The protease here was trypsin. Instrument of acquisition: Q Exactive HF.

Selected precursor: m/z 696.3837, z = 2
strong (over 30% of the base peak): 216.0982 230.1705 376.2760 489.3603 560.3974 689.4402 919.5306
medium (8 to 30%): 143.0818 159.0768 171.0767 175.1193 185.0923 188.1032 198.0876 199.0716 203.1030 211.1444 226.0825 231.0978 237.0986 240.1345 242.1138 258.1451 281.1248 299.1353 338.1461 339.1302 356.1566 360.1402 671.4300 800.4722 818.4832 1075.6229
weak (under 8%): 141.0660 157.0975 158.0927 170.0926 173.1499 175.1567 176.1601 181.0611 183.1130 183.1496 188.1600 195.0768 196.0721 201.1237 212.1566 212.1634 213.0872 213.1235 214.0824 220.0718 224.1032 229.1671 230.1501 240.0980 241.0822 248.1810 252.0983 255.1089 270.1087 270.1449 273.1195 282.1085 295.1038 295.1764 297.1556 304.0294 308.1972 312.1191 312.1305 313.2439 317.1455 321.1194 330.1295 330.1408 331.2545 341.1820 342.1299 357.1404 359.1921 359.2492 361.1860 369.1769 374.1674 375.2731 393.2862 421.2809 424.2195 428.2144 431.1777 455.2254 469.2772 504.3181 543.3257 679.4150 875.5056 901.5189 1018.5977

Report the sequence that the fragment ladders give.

Precursor at m/z 696.3837 and 2+, hence neutral mass 1390.753 Da.

Start at 19.018 (water plus a proton) and follow the y series from the C-terminus:
y1 376.2760: +357.2582 = K(+229.16)
y2 489.3603: +113.0843 = L/I
y3 560.3974: +71.0371 = A
y4 689.4402: +129.0428 = E
y5 818.4832: +129.0430 = E
y6 919.5306: +101.0474 = T
y7 1018.5977: +99.0671 = V
y8 1075.6229: +57.0252 = G
Between the last y ion and the whole peptide (MH+): 316.14 = a gap, perhaps C(+57.02) + R

Here is the b series, read from the N-terminus and starting from a proton (1.007):
b2 216.0982: +215.0909 = a gap, perhaps N + T, or Q + S
b3 317.1455: +101.0473 = T
b4 374.1674: +57.0219 = G

Combined: [215.0909]TGVTEEALK[TMT6plex]. These steps give only the mass of each gap. I and L are not distinguished.

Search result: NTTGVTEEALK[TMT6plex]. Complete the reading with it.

NT accounts for the 215.0909 gap (calc. 215.091).
Whole peptide: calculated 1390.751 Da, measured 1390.753.

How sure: very strong
Labelled peaks: {"141.0660": "TG-H2O internal", "157.0975": "GV internal", "159.0768": "TG internal", "183.1130": "VT-H2O internal", "185.0923": "TT-H2O internal", "188.1032": "a_2", "198.0876": "b_2-H2O", "199.0716": "b_2-NH3", "201.1237": "VT internal", "203.1030": "TT internal", "213.0872": "TE-H2O internal", "216.0982": "b_2", "230.1705": "intact tag", "231.0978": "TE internal", "240.1345": "TGV-H2O internal", "258.1451": "TGV internal", "299.1353": "b_3-H2O", "312.1191": "EEA-H2O internal", "317.1455": "b_3", "330.1295": "EEA internal", "342.1299": "TEE-H2O internal", "356.1566": "b_4-H2O", "357.1404": "b_4-NH3", "359.1921": "TTGV internal", "359.2492": "y_1-NH3", "360.1402": "TEE internal", "374.1674": "b_4", "376.2760": "y_1", "431.1777": "TEEA internal", "455.2254": "b_5-H2O", "489.3603": "y_2", "560.3974": "y_3", "671.4300": "y_4-H2O", "689.4402": "y_4", "800.4722": "y_5-H2O", "818.4832": "y_5", "901.5189": "y_6-H2O", "919.5306": "y_6", "1018.5977": "y_7", "1075.6229": "y_8"}